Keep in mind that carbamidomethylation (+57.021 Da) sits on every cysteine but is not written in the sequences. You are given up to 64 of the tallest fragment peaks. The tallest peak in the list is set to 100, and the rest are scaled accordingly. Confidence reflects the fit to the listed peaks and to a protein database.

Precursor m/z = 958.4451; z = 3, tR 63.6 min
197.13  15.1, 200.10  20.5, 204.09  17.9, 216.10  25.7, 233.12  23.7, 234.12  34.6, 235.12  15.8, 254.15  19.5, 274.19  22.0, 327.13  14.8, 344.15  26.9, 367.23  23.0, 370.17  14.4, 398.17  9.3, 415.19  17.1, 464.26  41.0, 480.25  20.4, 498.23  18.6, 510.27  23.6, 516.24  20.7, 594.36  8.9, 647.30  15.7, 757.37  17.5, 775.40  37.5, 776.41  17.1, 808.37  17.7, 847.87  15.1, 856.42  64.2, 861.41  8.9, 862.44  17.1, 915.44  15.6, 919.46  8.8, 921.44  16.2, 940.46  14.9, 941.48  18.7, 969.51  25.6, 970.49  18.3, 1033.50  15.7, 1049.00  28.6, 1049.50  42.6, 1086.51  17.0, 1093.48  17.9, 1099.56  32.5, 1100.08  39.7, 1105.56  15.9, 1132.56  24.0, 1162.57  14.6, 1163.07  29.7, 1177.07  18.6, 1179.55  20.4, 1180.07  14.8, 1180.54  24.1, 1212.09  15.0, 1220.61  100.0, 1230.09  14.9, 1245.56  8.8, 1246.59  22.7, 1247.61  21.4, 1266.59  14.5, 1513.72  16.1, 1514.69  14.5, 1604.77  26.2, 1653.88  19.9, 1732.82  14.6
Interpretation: SGAQATWTELPW(diox)PHEKVDGALCMEK (prob. 35%); another sequence or form (prob. 65%)
Neutral mass: 2872.313 Da
Fragment assignments:
197.13  15.1 "?", 200.10  20.5 "?", 204.09  17.9 "?", 216.10  25.7 "b3", 233.12  23.7 "?", 234.12  34.6 "?", 235.12  15.8 "?", 254.15  19.5 "?", 274.19  22.0 "?", 327.13  14.8 "b4-NH3", 344.15  26.9 "b4", 367.23  23.0 "?", 370.17  14.4 "?", 398.17  9.3 "b5-NH3", 415.19  17.1 "b5", 464.26  41.0 "?", 480.25  20.4 "?", 498.23  18.6 "b6-H2O", 510.27  23.6 "?", 516.24  20.7 "b6", 594.36  8.9 "?", 647.30  15.7 "?", 757.37  17.5 "y13^2", 775.40  37.5 "?", 776.41  17.1 "?", 808.37  17.7 "y7", 847.87  15.1 "?", 856.42  64.2 "?", 861.41  8.9 "?", 862.44  17.1 "?", 915.44  15.6 "?", 919.46  8.8 "?", 921.44  16.2 "?", 940.46  14.9 "?", 941.48  18.7 "?", 969.51  25.6 "?", 970.49  18.3 "?", 1033.50  15.7 "b18^2", 1049.00  28.6 "?", 1049.50  42.6 "?", 1086.51  17.0 "y18^2", 1093.48  17.9 "?", 1099.56  32.5 "?", 1100.08  39.7 "?", 1105.56  15.9 "?", 1132.56  24.0 "y10-H2O", 1162.57  14.6 "?", 1163.07  29.7 "?", 1177.07  18.6 "?", 1179.55  20.4 "y19^2", 1180.07  14.8 "?", 1180.54  24.1 "?", 1212.09  15.0 "?", 1220.61  100.0 "?", 1230.09  14.9 "y20^2", 1245.56  8.8 "?", 1246.59  22.7 "?", 1247.61  21.4 "?", 1266.59  14.5 "?", 1513.72  16.1 "y13", 1514.69  14.5 "?", 1604.77  26.2 "?", 1653.88  19.9 "?", 1732.82  14.6 "?"

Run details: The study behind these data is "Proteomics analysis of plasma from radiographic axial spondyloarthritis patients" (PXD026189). Taxon: Homo sapiens. Conditions of this sample: material: depleted plasma; treatment: adalimumab; clinical group: axial spondyloarthritis, non-responder. Protease for the digest: trypsin. Acquisition was done on Q Exactive HF.